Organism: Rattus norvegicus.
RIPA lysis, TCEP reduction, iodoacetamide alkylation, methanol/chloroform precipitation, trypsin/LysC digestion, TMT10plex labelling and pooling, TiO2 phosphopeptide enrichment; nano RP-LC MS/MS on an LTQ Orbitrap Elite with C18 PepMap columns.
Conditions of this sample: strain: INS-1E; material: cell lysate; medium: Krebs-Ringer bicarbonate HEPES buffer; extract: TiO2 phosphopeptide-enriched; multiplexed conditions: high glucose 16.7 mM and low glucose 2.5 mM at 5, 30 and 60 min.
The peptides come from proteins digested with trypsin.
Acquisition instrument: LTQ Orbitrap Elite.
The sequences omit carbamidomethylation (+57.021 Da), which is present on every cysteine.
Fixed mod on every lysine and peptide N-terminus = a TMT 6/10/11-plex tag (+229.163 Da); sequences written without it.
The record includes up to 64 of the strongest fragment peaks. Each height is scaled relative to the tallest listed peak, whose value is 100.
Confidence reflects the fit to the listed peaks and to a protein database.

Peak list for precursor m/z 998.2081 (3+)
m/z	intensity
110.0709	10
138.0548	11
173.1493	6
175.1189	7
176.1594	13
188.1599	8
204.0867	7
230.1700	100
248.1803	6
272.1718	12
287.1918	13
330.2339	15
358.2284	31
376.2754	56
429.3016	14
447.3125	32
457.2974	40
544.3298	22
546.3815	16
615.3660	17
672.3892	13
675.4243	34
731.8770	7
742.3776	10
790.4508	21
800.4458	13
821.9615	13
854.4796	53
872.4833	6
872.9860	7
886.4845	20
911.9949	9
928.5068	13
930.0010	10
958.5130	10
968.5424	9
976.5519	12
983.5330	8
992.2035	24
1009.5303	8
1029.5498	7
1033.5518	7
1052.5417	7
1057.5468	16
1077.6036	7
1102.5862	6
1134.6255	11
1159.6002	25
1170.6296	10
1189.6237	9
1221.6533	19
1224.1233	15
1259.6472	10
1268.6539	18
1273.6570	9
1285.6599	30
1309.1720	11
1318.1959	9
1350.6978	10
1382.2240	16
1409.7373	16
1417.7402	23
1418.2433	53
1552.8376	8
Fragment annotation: y1 376.2754; y2 447.3125; y3 546.3815; y4 675.4243; y5 790.4508; y7 976.5519; y8 1077.6036; y9 1134.6255; y10 1221.6533; y11 1350.6978; y12^2 854.4796; y13^2 911.9949; y14^2 968.5424; y18^2 1189.6237; y20^2 1268.6539; y21^2 1318.1959; b1 287.1918; b2 358.2284; b3 457.2974; b4 544.3298; b5 615.3660; b6 672.3892; b7 800.4458; b8 928.5068; b9 1057.5468; b10 1170.6296; b11 1285.6599; b12^2 821.9615; b13^2 886.4845; b14^2 930.0010; b15^2 958.5130; b17^2 1052.5417; b19^2 1159.6002; b20^2 1224.1233; b21^2 1273.6570; b22^2 1309.1720; y20-H2O^2 1259.6472; a2 330.2339; a3 429.3016; a9 1029.5498; precursor-H2O^3 992.2035; intact tag 230.1700
Sequence: GAVSAGQQELDKESGTSVDEVAK [very high]
Calculated mass: 2991.5969 Da
Precursor mass error: +1.9 ppm
Bonds covered: 22 of 22
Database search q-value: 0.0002
Precursor neutral mass: 2991.602 Da
Residues whose order the peaks leave open: none